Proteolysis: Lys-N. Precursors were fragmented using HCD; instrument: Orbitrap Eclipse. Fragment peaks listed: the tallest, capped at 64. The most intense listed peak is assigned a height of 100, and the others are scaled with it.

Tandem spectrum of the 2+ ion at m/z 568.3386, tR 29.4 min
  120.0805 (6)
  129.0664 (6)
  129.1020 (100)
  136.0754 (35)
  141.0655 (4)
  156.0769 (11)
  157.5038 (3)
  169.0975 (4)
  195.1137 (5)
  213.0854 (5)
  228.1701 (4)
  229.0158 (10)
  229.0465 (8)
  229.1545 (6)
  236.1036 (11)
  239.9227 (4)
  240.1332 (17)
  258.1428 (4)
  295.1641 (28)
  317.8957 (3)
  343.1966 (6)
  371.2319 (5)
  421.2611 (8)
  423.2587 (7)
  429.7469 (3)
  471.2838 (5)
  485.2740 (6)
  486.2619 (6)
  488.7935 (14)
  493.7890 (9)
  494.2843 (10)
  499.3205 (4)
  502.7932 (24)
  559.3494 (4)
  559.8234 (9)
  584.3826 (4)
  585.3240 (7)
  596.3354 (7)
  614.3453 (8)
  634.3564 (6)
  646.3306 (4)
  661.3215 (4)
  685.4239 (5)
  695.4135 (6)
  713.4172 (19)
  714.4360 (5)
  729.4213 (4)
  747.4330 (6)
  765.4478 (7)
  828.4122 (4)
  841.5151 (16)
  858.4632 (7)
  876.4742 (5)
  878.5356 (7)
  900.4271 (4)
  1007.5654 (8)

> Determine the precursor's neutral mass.
1134.663 Da, the result of (m/z minus 1.00728) times 2.

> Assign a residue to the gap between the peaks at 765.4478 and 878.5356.
It works out to 113.0878, which fits leucine or isoleucine (L/I) (residue mass 113.0841).

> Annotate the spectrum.
136.0754 Imm-Y, 228.1701 int. VK, 240.1332 b2-H2O, 258.1428 b2, 295.1641 y2, 343.1966 int. KDV, 371.2319 b3, 421.2611 b7++, 423.2587 y3, 493.7890 b8-H2O++, 494.2843 b8-NH3++, 499.3205 b4, 502.7932 b8++, 559.8234 precursor-NH3++, 596.3354 b5-H2O, 614.3453 b5, 685.4239 a6, 695.4135 b6-H2O, 713.4172 b6, 747.4330 y6-H2O, 765.4478 y6, 841.5151 b7, 878.5356 y7, 1007.5654 y8

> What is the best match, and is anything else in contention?
1. KEIKDVKYL: 0.99

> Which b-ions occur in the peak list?
b2, b3, b4, b5, b6, b7 and b8.

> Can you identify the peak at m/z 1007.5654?
The peak at m/z 1007.5654 is y8: the last 8 residues (EIKDVKYL), charge 1+.

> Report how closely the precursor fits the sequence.
The computed m/z is 568.3397; the error is therefore -1.9 ppm.

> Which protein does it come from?
Cell adhesion molecule 2 (CADM2, Q8N3J6), residues 164 to 172.